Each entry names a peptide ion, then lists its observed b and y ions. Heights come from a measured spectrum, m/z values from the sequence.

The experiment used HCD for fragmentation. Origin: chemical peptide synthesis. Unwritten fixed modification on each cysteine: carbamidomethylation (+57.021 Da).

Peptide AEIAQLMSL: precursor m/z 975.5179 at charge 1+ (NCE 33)
#1 201.087,69 [b2]
#2 219.134,11 [y2]
#3 314.171,100 [b3]
#4 350.174,8 [y3]
#5 385.208,46 [b4]
#6 513.267,40 [b5]
#7 626.351,34 [b6]

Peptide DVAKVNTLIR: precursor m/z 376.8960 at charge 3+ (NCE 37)
#1 175.119,47 [y1]
#2 215.103,10 [b2]
#3 288.203,36 [y2]
#4 401.287,23 [y3]
#5 422.274,6 [y7^2]
#6 502.335,20 [y4]
#7 513.303,1 [b5]
#8 616.378,66 [y5]
#9 627.346,5 [b6]
#10 715.446,100 [y6]
#11 843.541,4 [y7]

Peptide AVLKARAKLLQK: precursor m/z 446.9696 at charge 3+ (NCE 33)
#1 147.113,21 [y1]
#2 171.113,29 [b2]
#3 251.173,1 [y4^2]
#4 275.171,9 [y2]
#5 284.197,2 [b3]
#6 315.221,1 [y5^2]
#7 320.219,1 [b6^2]
#8 388.255,6 [y3]
#9 412.292,1 [b4]
#10 419.785,2 [b8^2]
#11 428.790,1 [y7^2]
#12 464.309,21 [y8^2]
#13 476.327,3 [b9^2]
#14 501.340,4 [y4]
#15 528.356,48 [y9^2]
#16 532.869,5 [b10^2]
#17 584.898,100 [y10^2]
#18 596.898,2 [b11^2]
#19 634.432,10 [y11^2]
#20 639.430,1 [b6]
#21 700.472,1 [y6]
#22 710.467,1 [b7]
#23 838.562,1 [b8]
#24 856.573,1 [y7]
#25 927.610,4 [y8]
#26 951.646,1 [b9]
#27 1055.705,1 [y9]
#28 1064.730,1 [b10]

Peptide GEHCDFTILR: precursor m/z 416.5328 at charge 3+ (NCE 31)
#1 175.119,38 [y1]
#2 187.071,4 [b2]
#3 201.147,3 [y3^2]
#4 251.671,2 [y4^2]
#5 288.203,83 [y2]
#6 300.098,5 [b5^2]
#7 324.130,14 [b3]
#8 373.632,3 [b6^2]
#9 401.287,100 [y3]
#10 424.156,4 [b7^2]
#11 484.161,6 [b4]
#12 502.335,77 [y4]
#13 599.188,35 [b5]
#14 649.403,5 [y5]
#15 746.256,16 [b6]
#16 847.304,5 [b7]

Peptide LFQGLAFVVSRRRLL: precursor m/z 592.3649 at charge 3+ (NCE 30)
#1 132.102,14 [y1]
#2 245.186,2 [y2]
#3 261.160,15 [b2]
#4 389.218,4 [b3]
#5 446.240,1 [b4]
#6 499.833,1 [y8^2]
#7 559.324,2 [b5]
#8 573.367,4 [y9^2]
#9 608.885,10 [y10^2]
#10 630.361,4 [b6]
#11 665.427,8 [y11^2]
#12 693.938,61 [y12^2]
#13 757.968,100 [y13^2]
#14 831.502,32 [y14^2]

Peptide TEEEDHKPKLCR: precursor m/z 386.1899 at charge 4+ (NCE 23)
#1 224.620,3 [y3^2]
#2 231.098,29 [b2]
#3 313.517,62 [y7^3]
#4 337.194,17 [y5^2]
#5 351.859,5 [y8^3]
#6 394.873,5 [y9^3]
#7 401.242,5 [y6^2]
#8 437.887,100 [y10^3]
#9 448.234,5 [y3]
#10 469.771,8 [y7^2]
#11 480.902,69 [y11^3]
#12 527.285,8 [y8^2]
#13 591.806,11 [y9^2]
#14 604.210,4 [b5]
#15 673.381,5 [y5]

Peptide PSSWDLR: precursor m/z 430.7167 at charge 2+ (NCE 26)
#1 175.119,21 [y1]
#2 185.092,34 [b2]
#3 272.124,6 [b3]
#4 288.203,88 [y2]
#5 403.230,12 [y3]
#6 573.230,26 [b5]
#7 589.309,21 [y4]
#8 676.341,66 [y5]
#9 763.373,100 [y6]

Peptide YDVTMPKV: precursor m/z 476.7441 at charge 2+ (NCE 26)
#1 118.086,5 [y1]
#2 246.181,9 [y2]
#3 279.098,100 [b2]
#4 337.699,7 [y6^2]
#5 343.234,96 [y3]
#6 378.166,13 [b3]
#7 474.274,27 [y4]
#8 479.214,8 [b4]
#9 575.322,75 [y5]
#10 610.254,3 [b5]
#11 674.391,92 [y6]
#12 789.417,66 [y7]

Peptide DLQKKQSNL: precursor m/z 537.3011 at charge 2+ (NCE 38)
#1 132.102,31 [y1]
#2 229.118,100 [b2]
#3 246.145,34 [y2]
#4 357.177,24 [b3]
#5 414.732,51 [b7^2]
#6 589.330,25 [y5]
#7 613.367,25 [b5]
#8 717.425,54 [y6]
#9 741.425,22 [b6]
#10 828.457,63 [b7]
#11 845.484,25 [y7]

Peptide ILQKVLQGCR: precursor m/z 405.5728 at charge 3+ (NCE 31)
#1 175.119,16 [y1]
#2 227.175,8 [b2]
#3 291.702,1 [b5^2]
#4 335.150,3 [y2]
#5 355.234,2 [b3]
#6 392.171,46 [y3]
#7 430.742,26 [y7^2]
#8 494.771,6 [y8^2]
#9 520.230,51 [y4]
#10 551.313,12 [y9^2]
#11 582.397,5 [b5]
#12 633.314,100 [y5]
#13 732.382,94 [y6]
#14 860.477,48 [y7]
#15 988.536,1 [y8]

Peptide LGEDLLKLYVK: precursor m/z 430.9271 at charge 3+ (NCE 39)
#1 147.113,100 [y1]
#2 171.113,21 [b2]
#3 246.181,49 [y2]
#4 409.245,47 [y3]
#5 415.182,41 [b4]
#6 438.799,13 [y7^2]
#7 522.329,49 [y4]
#8 528.266,21 [b5]
#9 650.424,52 [y5]
#10 763.508,39 [y6]
#11 769.445,37 [b7]
#12 876.592,13 [y7]
#13 991.619,11 [y8]

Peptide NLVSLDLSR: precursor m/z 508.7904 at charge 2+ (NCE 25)
#1 175.119,1 [y1]
#2 228.134,47 [b2]
#3 262.151,2 [y2]
#4 327.203,29 [b3]
#5 375.235,5 [y3]
#6 395.227,2 [y7^2]
#7 414.235,2 [b4]
#8 451.769,1 [y8^2]
#9 490.262,9 [y4]
#10 603.346,11 [y5]
#11 690.378,96 [y6]
#12 789.446,100 [y7]
#13 902.531,1 [y8]